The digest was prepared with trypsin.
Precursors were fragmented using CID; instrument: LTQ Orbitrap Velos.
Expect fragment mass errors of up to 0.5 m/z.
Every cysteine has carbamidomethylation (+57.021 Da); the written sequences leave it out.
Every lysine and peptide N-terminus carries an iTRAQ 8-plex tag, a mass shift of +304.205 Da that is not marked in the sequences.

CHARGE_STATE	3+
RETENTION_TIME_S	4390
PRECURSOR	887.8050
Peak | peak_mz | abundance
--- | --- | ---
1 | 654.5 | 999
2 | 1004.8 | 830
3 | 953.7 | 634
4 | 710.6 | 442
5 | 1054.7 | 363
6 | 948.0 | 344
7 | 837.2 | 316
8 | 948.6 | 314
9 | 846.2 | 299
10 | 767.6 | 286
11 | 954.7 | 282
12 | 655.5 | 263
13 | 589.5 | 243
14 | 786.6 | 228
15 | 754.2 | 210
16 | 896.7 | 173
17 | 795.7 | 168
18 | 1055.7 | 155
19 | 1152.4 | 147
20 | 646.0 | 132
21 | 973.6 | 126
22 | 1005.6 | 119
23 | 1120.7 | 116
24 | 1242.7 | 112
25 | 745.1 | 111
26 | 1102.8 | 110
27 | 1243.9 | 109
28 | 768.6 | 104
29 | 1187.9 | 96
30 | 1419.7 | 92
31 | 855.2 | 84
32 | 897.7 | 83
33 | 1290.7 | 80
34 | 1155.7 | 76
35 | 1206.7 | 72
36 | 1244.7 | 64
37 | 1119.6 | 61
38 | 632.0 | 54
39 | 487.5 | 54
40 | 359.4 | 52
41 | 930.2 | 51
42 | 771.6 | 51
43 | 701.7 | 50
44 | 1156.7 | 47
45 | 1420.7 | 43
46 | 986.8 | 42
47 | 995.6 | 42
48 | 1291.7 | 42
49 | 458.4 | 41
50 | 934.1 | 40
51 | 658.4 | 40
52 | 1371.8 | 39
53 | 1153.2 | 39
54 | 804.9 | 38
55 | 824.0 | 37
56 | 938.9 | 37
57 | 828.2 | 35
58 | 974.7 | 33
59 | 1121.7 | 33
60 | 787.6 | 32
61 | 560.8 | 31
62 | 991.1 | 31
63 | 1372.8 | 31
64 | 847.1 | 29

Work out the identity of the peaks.
y3 at 359.4, y4 at 458.4, b6 2+ at 487.5, b7 2+ at 560.8, b8 2+ at 589.5, b9 2+ at 646.0, y6 at 654.5, y6 iso1 at 655.5, b3 at 658.4, b10 2+ at 710.6, b11-H2O 2+ at 745.1, b11 2+ at 754.2, y7 at 767.6, y7 iso1 at 768.6, b12-H2O 2+ at 795.7, b13-H2O 2+ at 846.2, b13 2+ at 855.2, y8 at 896.7, y8 iso1 at 897.7, b15 2+ at 948.0, y9 at 953.7, y9 iso1 at 954.7, b6 at 973.6, b6 iso1 at 974.7, b16-H2O 2+ at 995.6, b16 2+ at 1004.8, y10 at 1054.7, y10 iso1 at 1055.7, b18 2+ at 1102.8, b7 at 1120.7, b7 iso1 at 1121.7, b19 2+ at 1152.4, y11 at 1155.7, y11 iso1 at 1156.7, b20 2+ at 1187.9, y12 at 1242.7, y12 iso1 at 1243.9, b9 at 1290.7, b9 iso1 at 1291.7, y13 at 1371.8, y13 iso1 at 1372.8, b10 at 1419.7, b10 iso1 at 1420.7

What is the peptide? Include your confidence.
SHELSDFGLESTTGEIPVVAIR
Confidence: firm, 99%

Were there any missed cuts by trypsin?
It has none.

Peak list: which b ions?
b3, b6, b7, b8, b9, b10, b11, b13, b15, b16, b18, b19 and b20.

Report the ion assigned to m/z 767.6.
Ion: y7. m/z: 767.6. Corresponds to the last 7 residues (IPVVAIR), charge 1+.